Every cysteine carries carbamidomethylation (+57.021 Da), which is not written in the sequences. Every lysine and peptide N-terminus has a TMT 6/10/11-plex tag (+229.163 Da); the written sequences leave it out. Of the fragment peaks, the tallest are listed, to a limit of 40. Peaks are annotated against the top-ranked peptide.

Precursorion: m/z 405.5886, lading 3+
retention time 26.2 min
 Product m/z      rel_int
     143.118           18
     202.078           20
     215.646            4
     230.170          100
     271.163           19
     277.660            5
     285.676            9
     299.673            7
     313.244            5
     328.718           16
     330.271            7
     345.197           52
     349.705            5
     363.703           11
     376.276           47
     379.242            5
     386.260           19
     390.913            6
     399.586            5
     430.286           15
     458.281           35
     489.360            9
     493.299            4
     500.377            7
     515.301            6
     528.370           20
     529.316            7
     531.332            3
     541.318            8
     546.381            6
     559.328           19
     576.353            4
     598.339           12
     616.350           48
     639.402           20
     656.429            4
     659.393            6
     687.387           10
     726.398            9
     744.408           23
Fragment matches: nothing assigned
Leading candidate: unknown
Observed mass: 1213.744 Da

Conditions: In terms of species, the sample is from Chryseobacterium sp. P567. Proteins were cut into peptides with trypsin. Peptides were fragmented with HCD and the spectra were recorded on Orbitrap Exploris 480.